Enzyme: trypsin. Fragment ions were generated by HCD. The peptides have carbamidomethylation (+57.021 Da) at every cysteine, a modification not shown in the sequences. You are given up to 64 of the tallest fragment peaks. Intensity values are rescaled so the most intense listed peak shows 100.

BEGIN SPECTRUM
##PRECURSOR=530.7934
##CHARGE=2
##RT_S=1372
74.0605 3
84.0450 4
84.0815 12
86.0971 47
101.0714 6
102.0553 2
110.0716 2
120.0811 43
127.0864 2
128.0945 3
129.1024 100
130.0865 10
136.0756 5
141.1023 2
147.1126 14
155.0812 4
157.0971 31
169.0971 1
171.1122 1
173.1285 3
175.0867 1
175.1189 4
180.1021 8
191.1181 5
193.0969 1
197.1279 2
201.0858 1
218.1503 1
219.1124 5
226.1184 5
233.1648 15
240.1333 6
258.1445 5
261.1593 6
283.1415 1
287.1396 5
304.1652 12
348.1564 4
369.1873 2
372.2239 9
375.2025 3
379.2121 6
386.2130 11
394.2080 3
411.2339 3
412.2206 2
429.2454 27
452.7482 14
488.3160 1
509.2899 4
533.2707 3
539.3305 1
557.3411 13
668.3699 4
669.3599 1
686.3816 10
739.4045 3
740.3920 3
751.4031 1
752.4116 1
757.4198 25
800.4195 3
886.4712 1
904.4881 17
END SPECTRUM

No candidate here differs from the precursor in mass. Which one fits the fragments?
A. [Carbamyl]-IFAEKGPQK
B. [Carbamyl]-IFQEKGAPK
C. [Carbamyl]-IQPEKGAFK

Final answer: A, [Carbamyl]-IFAEKGPQK. b and y ion matches: 12 for A, 8 for B and 4 for C.

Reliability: 0.99
Labelled peaks: 84.0450: imm E-H2O; 84.0815: imm K-NH3; 86.0971: imm L/I; 101.0714: imm Q; 102.0553: imm E; 120.0811: imm F; 127.0864: internal GP-CO; 129.1024: a1; 130.0865: y1-NH3; 147.1126: y1; 155.0812: internal GP; 157.0971: b1; 191.1181: internal FA-CO; 201.0858: internal AE; 219.1124: internal FA; 226.1184: internal PQ; 258.1445: y2-NH3; 283.1415: internal GPQ; 304.1652: b2; 348.1564: internal FAE; 372.2239: y3; 375.2025: b3; 379.2121: y7 2+; 411.2339: y4-H2O; 412.2206: y4-NH3; 429.2454: y4; 452.7482: y8 2+; 557.3411: y5; 668.3699: y6-H2O; 669.3599: y6-NH3; 686.3816: y6; 739.4045: y7-H2O; 740.3920: y7-NH3; 757.4198: y7; 886.4712: y8-H2O; 904.4881: y8